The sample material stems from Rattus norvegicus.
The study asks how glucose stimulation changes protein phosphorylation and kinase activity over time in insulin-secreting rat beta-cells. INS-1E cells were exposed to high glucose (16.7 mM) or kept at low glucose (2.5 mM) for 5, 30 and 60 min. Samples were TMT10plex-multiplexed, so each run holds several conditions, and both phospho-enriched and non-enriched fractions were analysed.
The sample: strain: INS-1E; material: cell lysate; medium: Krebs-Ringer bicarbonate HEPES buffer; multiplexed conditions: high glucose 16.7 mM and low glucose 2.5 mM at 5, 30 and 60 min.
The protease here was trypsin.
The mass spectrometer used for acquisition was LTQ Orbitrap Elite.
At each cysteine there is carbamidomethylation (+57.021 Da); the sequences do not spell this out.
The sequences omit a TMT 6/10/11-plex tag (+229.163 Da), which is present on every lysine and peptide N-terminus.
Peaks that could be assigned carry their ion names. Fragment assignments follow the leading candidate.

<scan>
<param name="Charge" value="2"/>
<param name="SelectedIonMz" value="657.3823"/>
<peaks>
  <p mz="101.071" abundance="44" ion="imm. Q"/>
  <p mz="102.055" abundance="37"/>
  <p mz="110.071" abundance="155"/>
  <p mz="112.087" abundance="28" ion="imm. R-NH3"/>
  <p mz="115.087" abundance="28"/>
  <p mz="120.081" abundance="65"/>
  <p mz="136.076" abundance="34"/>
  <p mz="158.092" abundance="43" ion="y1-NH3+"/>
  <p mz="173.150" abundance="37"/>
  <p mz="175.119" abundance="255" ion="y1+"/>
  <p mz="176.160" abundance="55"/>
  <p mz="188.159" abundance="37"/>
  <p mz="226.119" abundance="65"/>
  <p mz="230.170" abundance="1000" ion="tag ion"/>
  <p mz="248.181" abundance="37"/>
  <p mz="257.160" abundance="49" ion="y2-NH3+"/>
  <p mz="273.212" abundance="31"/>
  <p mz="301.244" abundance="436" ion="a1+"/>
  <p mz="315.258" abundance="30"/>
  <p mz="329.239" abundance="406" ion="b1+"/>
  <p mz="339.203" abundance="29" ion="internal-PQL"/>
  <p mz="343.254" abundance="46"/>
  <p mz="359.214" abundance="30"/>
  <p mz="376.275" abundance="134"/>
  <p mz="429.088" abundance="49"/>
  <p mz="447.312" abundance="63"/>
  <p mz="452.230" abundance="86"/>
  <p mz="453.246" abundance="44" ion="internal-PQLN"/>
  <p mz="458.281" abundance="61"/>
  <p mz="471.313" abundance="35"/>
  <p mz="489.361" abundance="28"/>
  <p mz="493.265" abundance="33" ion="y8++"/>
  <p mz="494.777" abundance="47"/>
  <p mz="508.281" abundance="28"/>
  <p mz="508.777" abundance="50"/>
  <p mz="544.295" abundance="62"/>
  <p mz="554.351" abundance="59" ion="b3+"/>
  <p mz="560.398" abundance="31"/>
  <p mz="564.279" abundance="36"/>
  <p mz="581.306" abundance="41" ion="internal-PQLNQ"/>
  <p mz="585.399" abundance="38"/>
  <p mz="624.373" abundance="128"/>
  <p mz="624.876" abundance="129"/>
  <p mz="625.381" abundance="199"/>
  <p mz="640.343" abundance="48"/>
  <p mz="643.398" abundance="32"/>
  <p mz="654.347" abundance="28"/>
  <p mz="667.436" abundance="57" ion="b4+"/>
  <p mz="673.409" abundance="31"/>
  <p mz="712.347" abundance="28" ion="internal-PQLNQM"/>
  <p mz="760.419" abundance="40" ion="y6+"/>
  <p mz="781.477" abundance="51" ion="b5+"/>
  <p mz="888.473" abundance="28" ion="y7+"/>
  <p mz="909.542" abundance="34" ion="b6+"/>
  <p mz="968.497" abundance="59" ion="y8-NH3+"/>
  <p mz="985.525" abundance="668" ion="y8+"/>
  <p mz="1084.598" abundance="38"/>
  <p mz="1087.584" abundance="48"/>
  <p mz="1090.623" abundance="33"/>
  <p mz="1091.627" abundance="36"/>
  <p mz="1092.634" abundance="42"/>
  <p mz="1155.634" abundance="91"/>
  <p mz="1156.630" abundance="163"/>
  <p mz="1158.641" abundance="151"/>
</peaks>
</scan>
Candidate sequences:
1. VPQLNQMVR: almost certain
Mass error: +0.9 ppm; Intensity explained: 57%; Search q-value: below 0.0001; Protein's organism: Rattus norvegicus